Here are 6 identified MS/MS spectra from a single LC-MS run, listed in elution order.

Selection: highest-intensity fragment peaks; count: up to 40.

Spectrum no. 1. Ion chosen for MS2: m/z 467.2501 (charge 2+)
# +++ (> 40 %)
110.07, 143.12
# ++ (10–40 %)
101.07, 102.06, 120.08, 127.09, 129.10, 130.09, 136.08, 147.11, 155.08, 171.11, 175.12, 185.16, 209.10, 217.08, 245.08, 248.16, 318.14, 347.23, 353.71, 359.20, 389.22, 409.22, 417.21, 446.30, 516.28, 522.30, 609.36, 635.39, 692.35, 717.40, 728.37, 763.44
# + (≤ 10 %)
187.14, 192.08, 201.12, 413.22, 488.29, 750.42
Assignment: GALDTESLK (probable)
Monoisotopic mass: 932.4815 Da | Matched intensity: 16% | Measured neutral mass: 932.486 Da | Residues whose order the peaks leave open: G1-L3, D4-E6, S7-L8
Annotated peaks: {"y1+": 147.11, "y3+": 347.23, "y6+": 692.35, "y1-H2O+": 129.10, "y1-NH3+": 130.09, "a2+": 101.07, "imm(E)": 102.06}

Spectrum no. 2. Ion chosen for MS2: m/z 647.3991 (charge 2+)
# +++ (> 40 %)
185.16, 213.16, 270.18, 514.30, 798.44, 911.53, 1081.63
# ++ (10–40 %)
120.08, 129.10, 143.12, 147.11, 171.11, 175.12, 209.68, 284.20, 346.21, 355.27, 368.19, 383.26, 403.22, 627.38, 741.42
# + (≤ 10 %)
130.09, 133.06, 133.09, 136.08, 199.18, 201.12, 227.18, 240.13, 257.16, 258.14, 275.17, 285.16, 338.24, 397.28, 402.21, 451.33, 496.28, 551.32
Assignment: LVGLLGNLPAAQK (secure)
Monoisotopic mass: 1292.7816 Da | Matched intensity: 86% | Measured neutral mass: 1292.784 Da | Residues whose order the peaks leave open: L1-V2, P9-A10
Annotated peaks: {"y1+": 147.11, "y2+": 275.17, "y3+": 346.21, "y5+": 514.30, "y6+": 627.38, "y7+": 741.42, "y8+": 798.44, "y9+": 911.53, "y11+": 1081.63, "b2+": 213.16, "b3+": 270.18, "b4+": 383.26, "y1-H2O+": 129.10, "y1-NH3+": 130.09, "y2-H2O+": 257.16, "y2-NH3+": 258.14, "a2+": 185.16, "a4+": 355.27, "int GL-CO": 143.12, "int GL": 171.11, "int LL-CO": 199.18, "int LL": 227.18, "int PAA": 240.13, "int GLL": 284.20, "int LGN": 285.16, "int PAAQ": 368.19}

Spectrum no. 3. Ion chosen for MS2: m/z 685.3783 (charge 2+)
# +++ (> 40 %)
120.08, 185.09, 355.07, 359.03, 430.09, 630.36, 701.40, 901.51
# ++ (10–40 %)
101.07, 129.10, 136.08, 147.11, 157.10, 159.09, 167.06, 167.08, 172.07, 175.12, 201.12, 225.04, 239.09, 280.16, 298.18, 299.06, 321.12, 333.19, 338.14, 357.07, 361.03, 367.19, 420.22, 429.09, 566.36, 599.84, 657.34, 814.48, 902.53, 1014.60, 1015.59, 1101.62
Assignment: GNPSISIAPLSWK (secure)
Monoisotopic mass: 1368.7402 Da | Matched intensity: 43% | Measured neutral mass: 1368.742 Da | Residues whose order the peaks leave open: G1-N2, P9-L10
Annotated peaks: {"y1+": 147.11, "y2+": 333.19, "y3+": 420.22, "y5+": 630.36, "y6+": 701.40, "y7+": 814.48, "y8+": 901.51, "y9+": 1014.60, "y10+": 1101.62, "y11++": 599.84, "b2+": 172.07, "y1-H2O+": 129.10, "b4-H2O+": 338.14, "int PSI-H2O": 280.16, "int PSI": 298.18, "imm(W)": 159.09}

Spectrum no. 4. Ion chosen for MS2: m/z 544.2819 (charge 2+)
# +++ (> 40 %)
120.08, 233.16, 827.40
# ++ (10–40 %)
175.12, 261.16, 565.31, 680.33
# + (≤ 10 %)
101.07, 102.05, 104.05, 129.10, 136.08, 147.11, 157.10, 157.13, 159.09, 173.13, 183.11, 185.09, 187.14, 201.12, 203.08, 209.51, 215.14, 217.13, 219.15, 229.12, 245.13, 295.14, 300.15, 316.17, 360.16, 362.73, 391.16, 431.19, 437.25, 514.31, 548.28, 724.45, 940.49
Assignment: FLFDQYVR (secure)
Monoisotopic mass: 1086.5498 Da | Matched intensity: 74% | Measured neutral mass: 1086.549 Da | Residues whose order the peaks leave open: Y6-V7
Annotated peaks: {"y1+": 175.12, "y3+": 437.25, "y4+": 565.31, "y5+": 680.33, "y6+": 827.40, "y7+": 940.49, "b2+": 261.16, "y4-NH3+": 548.28, "a2+": 233.16, "int FDQ": 391.16, "imm(Q)": 101.07, "imm(F)": 120.08, "imm(Y)": 136.08}

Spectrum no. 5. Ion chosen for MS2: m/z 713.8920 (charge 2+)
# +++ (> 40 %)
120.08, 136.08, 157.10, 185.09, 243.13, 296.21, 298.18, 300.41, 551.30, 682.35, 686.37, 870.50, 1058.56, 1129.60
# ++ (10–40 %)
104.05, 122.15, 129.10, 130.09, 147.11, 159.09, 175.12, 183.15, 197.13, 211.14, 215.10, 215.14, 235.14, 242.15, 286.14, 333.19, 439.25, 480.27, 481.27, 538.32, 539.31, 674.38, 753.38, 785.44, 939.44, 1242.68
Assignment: SPIAGMPVLEVWK (secure)
Monoisotopic mass: 1425.7690 Da | Matched intensity: 46% | Measured neutral mass: 1425.769 Da | Residues whose order the peaks leave open: S1-P2, G5-M6, P7-V8, L9-V11
Annotated peaks: {"y1+": 147.11, "y2+": 333.19, "y5+": 674.38, "y7+": 870.50, "y9+": 1058.56, "y10+": 1129.60, "y11+": 1242.68, "b2+": 185.09, "b3+": 298.18, "b8+": 753.38, "y1-H2O+": 129.10, "y1-NH3+": 130.09, "a2+": 157.10, "int IAG": 242.15, "int PVLE": 439.25, "int PVLEV": 538.32, "imm(M)": 104.05, "imm(W)": 159.09}

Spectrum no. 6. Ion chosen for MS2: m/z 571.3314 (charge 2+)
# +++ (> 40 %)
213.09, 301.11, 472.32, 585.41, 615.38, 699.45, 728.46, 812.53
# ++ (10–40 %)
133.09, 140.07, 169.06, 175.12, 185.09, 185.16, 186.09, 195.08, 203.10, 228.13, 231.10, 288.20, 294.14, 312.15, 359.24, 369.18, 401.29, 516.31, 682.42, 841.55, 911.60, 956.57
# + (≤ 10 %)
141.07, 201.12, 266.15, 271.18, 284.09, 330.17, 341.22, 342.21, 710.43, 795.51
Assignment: ANDLIVDLLR (secure)
Monoisotopic mass: 1140.6503 Da | Matched intensity: 33% | Measured neutral mass: 1140.648 Da | Residues whose order the peaks leave open: A1-N2
Annotated peaks: {"y1+": 175.12, "y2+": 288.20, "y3+": 401.29, "y4+": 516.31, "y5+": 615.38, "y6+": 728.46, "y7+": 841.55, "y8+": 956.57, "b2+": 186.09, "b3+": 301.11, "y2-NH3+": 271.18, "b2-NH3+": 169.06, "b3-NH3+": 284.09}
Apparently also in the isolation window: ETVLNLLALR (2+), giving b2+ 231.10, b3+ 330.17, y3+ 359.24, y4+ 472.32, y5+ 585.41, y6+ 699.45, y7+ 812.53, y8+ 911.60

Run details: The proteins underwent trypsin digestion. The spectra were recorded on Q Exactive HF.